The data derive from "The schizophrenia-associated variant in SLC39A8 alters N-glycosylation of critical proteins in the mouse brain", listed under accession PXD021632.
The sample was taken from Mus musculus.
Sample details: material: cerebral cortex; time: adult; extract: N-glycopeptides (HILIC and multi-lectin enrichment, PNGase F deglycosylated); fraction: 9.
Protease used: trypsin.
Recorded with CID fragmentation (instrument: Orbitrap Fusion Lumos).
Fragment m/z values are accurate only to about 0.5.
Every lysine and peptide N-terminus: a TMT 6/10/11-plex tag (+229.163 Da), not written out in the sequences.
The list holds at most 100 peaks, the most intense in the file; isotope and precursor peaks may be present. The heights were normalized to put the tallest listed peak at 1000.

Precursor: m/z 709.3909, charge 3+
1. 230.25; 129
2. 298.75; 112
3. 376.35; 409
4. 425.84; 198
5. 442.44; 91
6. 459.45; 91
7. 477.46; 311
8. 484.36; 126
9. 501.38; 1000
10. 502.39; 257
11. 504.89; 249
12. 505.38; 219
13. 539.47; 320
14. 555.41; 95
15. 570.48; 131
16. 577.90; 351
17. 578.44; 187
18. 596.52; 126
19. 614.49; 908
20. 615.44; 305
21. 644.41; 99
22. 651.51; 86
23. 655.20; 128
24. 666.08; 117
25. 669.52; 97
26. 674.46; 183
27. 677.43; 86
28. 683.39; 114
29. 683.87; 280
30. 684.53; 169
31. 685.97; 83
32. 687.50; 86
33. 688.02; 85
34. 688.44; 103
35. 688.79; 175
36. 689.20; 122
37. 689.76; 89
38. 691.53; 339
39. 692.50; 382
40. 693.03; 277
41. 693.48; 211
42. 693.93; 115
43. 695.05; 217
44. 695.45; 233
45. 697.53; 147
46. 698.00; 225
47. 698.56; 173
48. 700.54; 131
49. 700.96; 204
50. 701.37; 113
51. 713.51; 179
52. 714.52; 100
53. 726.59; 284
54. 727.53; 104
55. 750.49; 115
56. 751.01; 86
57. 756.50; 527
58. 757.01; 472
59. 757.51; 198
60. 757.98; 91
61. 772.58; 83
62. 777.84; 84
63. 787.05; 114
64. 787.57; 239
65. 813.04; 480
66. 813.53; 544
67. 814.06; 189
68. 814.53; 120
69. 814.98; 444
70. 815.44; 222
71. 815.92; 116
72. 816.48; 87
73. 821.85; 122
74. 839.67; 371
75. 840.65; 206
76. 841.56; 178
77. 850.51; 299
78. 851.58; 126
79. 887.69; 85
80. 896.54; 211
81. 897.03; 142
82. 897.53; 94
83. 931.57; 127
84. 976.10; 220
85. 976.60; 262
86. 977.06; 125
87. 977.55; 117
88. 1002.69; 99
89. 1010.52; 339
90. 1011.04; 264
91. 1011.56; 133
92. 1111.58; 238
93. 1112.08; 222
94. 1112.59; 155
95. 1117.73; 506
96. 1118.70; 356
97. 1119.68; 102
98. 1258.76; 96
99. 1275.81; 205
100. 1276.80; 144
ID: LVQVGIYN(deam)GTHVIPNDR via the M+1 peak [fairly confident]
Modified residues: deamidation on N8
Protein: Glutamate receptor ionotropic, NMDA 1 (Grin1, P35438)
Protein's organism: Mus musculus
Fragment matches: 442.44 = b2, 484.36 = y4-17, 501.38 = y4, 502.39 = y4 13C, 504.89 = y9(2+), 570.48 = b3, 614.49 = y5, 615.44 = y5 13C, 651.51 = b4-18, 669.52 = b4, 695.45 = y6-18, 700.54 = y12(2+), 713.51 = y6, 714.52 = y6 13C, 726.59 = b5, 727.53 = b5 13C, 756.50 = b12(2+), 813.04 = b13(2+), 839.67 = b6, 840.65 = b6 13C, 850.51 = y7, 851.58 = y7 13C, 976.10 = b16(2+), 1002.69 = b7, 1117.73 = b8, 1118.70 = b8 13C, 1275.81 = b10, 1276.80 = b10 13C